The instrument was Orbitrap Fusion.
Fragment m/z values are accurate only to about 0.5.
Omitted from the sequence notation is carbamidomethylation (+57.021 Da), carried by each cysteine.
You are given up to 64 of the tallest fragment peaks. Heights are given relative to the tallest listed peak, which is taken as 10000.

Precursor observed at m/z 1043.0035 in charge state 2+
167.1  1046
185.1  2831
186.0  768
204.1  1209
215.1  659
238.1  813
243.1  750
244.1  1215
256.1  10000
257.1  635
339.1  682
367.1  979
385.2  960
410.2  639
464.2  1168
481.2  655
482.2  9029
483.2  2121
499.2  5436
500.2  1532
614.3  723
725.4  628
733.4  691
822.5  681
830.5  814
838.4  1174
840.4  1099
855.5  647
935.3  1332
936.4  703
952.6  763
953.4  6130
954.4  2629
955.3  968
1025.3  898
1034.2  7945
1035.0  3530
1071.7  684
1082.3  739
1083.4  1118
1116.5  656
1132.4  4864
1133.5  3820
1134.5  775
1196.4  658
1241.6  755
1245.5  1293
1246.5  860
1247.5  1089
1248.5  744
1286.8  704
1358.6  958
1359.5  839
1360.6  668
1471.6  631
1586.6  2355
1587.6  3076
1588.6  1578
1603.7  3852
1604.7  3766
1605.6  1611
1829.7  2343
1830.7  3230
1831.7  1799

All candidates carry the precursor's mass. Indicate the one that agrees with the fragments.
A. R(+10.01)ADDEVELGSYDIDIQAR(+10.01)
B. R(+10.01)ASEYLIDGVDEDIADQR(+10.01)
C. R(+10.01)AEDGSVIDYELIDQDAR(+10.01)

Answer: C
b and y ion matches: 10 for A, 5 for B and 21 for C.

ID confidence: near certain, 99%
Peak labels:
m/z 167.1: y1-H2O
m/z 185.1: y1
m/z 238.1: b2
m/z 256.1: y2
m/z 339.1: a3
m/z 367.1: b3
m/z 464.2: b4-H2O
m/z 481.2: y4-H2O
m/z 482.2: b4
m/z 483.2: b4 iso1
m/z 499.2: y4
m/z 500.2: y4 iso1
m/z 614.3: y5
m/z 725.4: b7
m/z 838.4: b8
m/z 840.4: y7
m/z 935.3: b9-H2O
m/z 953.4: b9
m/z 954.4: b9 iso1
m/z 1034.2: precursor-H2O++
m/z 1116.5: b10
m/z 1132.4: y9
m/z 1133.5: y9 iso1
m/z 1245.5: b11
m/z 1246.5: b11 iso1
m/z 1247.5: y10
m/z 1248.5: y10 iso1
m/z 1358.6: b12
m/z 1359.5: b12 iso1
m/z 1471.6: b13
m/z 1586.6: b14
m/z 1603.7: y14
m/z 1604.7: y14 iso1
m/z 1829.7: b16